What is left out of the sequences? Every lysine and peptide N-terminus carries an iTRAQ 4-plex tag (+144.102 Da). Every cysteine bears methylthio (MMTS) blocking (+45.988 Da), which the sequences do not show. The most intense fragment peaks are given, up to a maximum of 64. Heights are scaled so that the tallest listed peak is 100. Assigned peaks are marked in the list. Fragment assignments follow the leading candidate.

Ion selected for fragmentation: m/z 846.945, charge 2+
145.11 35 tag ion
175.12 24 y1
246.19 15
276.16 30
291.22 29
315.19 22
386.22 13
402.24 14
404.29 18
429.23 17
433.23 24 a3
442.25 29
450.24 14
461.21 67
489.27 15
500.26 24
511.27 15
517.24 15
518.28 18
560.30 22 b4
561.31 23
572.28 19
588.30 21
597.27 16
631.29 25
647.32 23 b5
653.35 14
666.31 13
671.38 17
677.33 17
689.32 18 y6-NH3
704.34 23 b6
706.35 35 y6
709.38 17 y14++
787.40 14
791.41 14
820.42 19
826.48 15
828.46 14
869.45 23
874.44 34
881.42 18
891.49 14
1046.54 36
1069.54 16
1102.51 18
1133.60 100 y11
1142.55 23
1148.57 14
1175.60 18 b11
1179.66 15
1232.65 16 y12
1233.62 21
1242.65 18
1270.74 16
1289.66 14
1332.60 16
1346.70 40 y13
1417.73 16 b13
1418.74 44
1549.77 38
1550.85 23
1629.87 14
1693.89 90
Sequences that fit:
- MANVSGVALGMIETR (0.99)
Modified residues: only the fixed ones | Calculated monoisotopic mass: 1691.8820 Da | Matched intensity: 27% | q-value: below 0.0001 | Observed mass: 1691.875 Da | Stretches of unproven order: V7-L9, G10-M11, I12-E13

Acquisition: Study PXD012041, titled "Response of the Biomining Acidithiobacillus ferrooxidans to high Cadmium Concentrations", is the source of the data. Sample species: Acidithiobacillus ferrooxidans ATCC 53993. Sample conditions: strain: ATCC 53993; material: cells; itraq mix: control (114), adapted to 100 mM CdSO4 (115), 60 min shock in 75 mM CdSO4 (116). Peptides were produced with trypsin as the protease. Instrument for these spectra: TripleTOF 5600.